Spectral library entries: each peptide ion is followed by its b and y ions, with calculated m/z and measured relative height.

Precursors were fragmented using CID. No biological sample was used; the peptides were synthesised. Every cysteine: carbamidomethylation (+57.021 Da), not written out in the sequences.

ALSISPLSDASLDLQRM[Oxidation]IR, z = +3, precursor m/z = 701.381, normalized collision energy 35
- x=272.160 int=22 annotation=b3
- x=288.203 int=12 annotation=y2
- x=296.173 int=4 annotation=y4 2+
- x=360.203 int=3 annotation=y5 2+
- x=385.245 int=17 annotation=b4
- x=416.745 int=8 annotation=y6 2+
- x=435.238 int=2 annotation=y3
- x=472.277 int=42 annotation=b5
- x=474.258 int=7 annotation=y7 2+
- x=530.800 int=3 annotation=y8 2+
- x=569.329 int=4 annotation=b6
- x=574.316 int=13 annotation=y9 2+
- x=591.340 int=7 annotation=y4
- x=609.835 int=11 annotation=y10 2+
- x=667.348 int=53 annotation=y11 2+
- x=682.413 int=46 annotation=b7
- x=710.864 int=19 annotation=y12 2+
- x=719.398 int=2 annotation=y5
- x=767.406 int=12 annotation=y13 2+
- x=769.445 int=6 annotation=b8
- x=815.933 int=498 annotation=y14 2+
- x=832.482 int=3 annotation=y6
- x=834.452 int=2 annotation=b16 2+
- x=859.449 int=755 annotation=y15 2+
- x=884.472 int=2 annotation=b9
- x=907.969 int=4 annotation=b17 2+
- x=915.991 int=186 annotation=y16 2+
- x=947.509 int=2 annotation=y7
- x=959.507 int=1000 annotation=y17 2+
- x=964.512 int=4 annotation=b18 2+
- x=1042.542 int=2 annotation=b11
- x=1060.593 int=1 annotation=y8
- x=1147.625 int=1 annotation=y9
- x=1218.662 int=1 annotation=y10

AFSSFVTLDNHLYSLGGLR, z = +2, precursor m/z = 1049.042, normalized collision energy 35
- x=306.145 int=12 annotation=b3
- x=345.224 int=7 annotation=y3
- x=393.177 int=60 annotation=b4
- x=402.246 int=141 annotation=y4
- x=508.288 int=52 annotation=y9 2+
- x=515.330 int=62 annotation=y5
- x=540.245 int=46 annotation=b5
- x=602.362 int=344 annotation=y6
- x=610.291 int=82 annotation=b11 2+
- x=639.314 int=78 annotation=b6
- x=679.365 int=27 annotation=y12 2+
- x=729.889 int=123 annotation=y13 2+
- x=740.361 int=108 annotation=b7
- x=748.364 int=126 annotation=b13 2+
- x=765.425 int=645 annotation=y7
- x=779.423 int=146 annotation=y14 2+
- x=848.422 int=75 annotation=b15 2+
- x=852.957 int=220 annotation=y15 2+
- x=853.445 int=102 annotation=b8
- x=878.509 int=531 annotation=y8
- x=896.473 int=295 annotation=y16 2+
- x=905.444 int=132 annotation=b17 2+
- x=939.989 int=427 annotation=y17 2+
- x=968.472 int=159 annotation=b9
- x=1013.523 int=208 annotation=y18 2+
- x=1015.568 int=453 annotation=y9
- x=1082.515 int=72 annotation=b10
- x=1129.611 int=639 annotation=y10
- x=1219.574 int=169 annotation=b11
- x=1244.638 int=949 annotation=y11
- x=1332.658 int=365 annotation=b12
- x=1357.722 int=622 annotation=y12
- x=1458.770 int=1000 annotation=y13
- x=1495.722 int=318 annotation=b13
- x=1557.838 int=443 annotation=y14
- x=1582.754 int=73 annotation=b14
- x=1695.838 int=110 annotation=b15
- x=1704.907 int=102 annotation=y15
- x=1752.859 int=60 annotation=b16
- x=1791.939 int=5 annotation=y16
- x=1809.881 int=19 annotation=b17
- x=1922.965 int=65 annotation=b18

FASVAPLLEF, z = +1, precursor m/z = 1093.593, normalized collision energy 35
- x=405.213 int=11 annotation=b4
- x=408.213 int=31 annotation=y3
- x=476.250 int=21 annotation=b5
- x=521.297 int=25 annotation=y4
- x=573.303 int=10 annotation=b6
- x=618.350 int=1000 annotation=y5
- x=686.387 int=78 annotation=b7
- x=689.387 int=335 annotation=y6
- x=788.455 int=33 annotation=y7
- x=799.471 int=217 annotation=b8
- x=875.487 int=77 annotation=y8
- x=928.514 int=677 annotation=b9
- x=946.524 int=167 annotation=y9

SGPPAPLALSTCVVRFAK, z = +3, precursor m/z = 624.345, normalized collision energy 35
- x=183.113 int=5 annotation=y3 2+
- x=218.150 int=3 annotation=y2
- x=242.114 int=42 annotation=b3
- x=261.163 int=6 annotation=y4 2+
- x=339.166 int=15 annotation=b4
- x=360.232 int=6 annotation=y6 2+
- x=365.218 int=9 annotation=y3
- x=410.203 int=42 annotation=b5
- x=440.247 int=8 annotation=y7 2+
- x=507.256 int=16 annotation=b6
- x=521.319 int=16 annotation=y4
- x=590.829 int=24 annotation=y10 2+
- x=682.890 int=20 annotation=y12 2+
- x=691.377 int=14 annotation=b8
- x=719.456 int=7 annotation=y6
- x=731.416 int=155 annotation=y13 2+
- x=753.909 int=13 annotation=b15 2+
- x=766.935 int=74 annotation=y14 2+
- x=804.461 int=8 annotation=b9
- x=815.461 int=1000 annotation=y15 2+
- x=827.443 int=21 annotation=b16 2+
- x=863.987 int=124 annotation=y16 2+
- x=891.493 int=7 annotation=b10
- x=892.498 int=11 annotation=y17 2+
- x=980.535 int=14 annotation=y8
- x=992.541 int=5 annotation=b11
- x=1067.567 int=3 annotation=y9
- x=1532.862 int=1 annotation=y14

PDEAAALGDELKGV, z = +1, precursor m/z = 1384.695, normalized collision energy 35
- x=413.167 int=60 annotation=b4
- x=416.287 int=8 annotation=y4
- x=484.204 int=87 annotation=b5
- x=545.329 int=88 annotation=y5
- x=555.241 int=151 annotation=b6
- x=660.356 int=38 annotation=y6
- x=668.325 int=296 annotation=b7
- x=717.378 int=271 annotation=y7
- x=725.346 int=80 annotation=b8
- x=830.462 int=332 annotation=y8
- x=840.373 int=535 annotation=b9
- x=901.499 int=327 annotation=y9
- x=969.416 int=539 annotation=b10
- x=972.536 int=202 annotation=y10
- x=1043.573 int=249 annotation=y11
- x=1082.500 int=968 annotation=b11
- x=1172.616 int=819 annotation=y12
- x=1210.595 int=1000 annotation=b12
- x=1267.616 int=540 annotation=b13
- x=1287.643 int=91 annotation=y13

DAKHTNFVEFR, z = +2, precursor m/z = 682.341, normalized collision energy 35
- x=277.140 int=3 annotation=b5 2+
- x=315.166 int=48 annotation=b3
- x=322.187 int=349 annotation=y2
- x=334.162 int=1 annotation=b6 2+
- x=349.187 int=5 annotation=y5 2+
- x=406.208 int=3 annotation=y6 2+
- x=451.230 int=79 annotation=y3
- x=452.225 int=51 annotation=b4
- x=456.732 int=6 annotation=y7 2+
- x=457.230 int=3 annotation=b8 2+
- x=525.262 int=633 annotation=y8 2+
- x=550.298 int=81 annotation=y4
- x=553.273 int=76 annotation=b5
- x=589.309 int=260 annotation=y9 2+
- x=595.285 int=10 annotation=b10 2+
- x=624.828 int=841 annotation=y10 2+
- x=667.316 int=41 annotation=b6
- x=697.367 int=88 annotation=y5
- x=811.410 int=254 annotation=y6
- x=814.384 int=32 annotation=b7
- x=912.457 int=718 annotation=y7
- x=913.453 int=241 annotation=b8
- x=1042.495 int=244 annotation=b9
- x=1049.516 int=1000 annotation=y8
- x=1177.611 int=7 annotation=y9
- x=1189.564 int=47 annotation=b10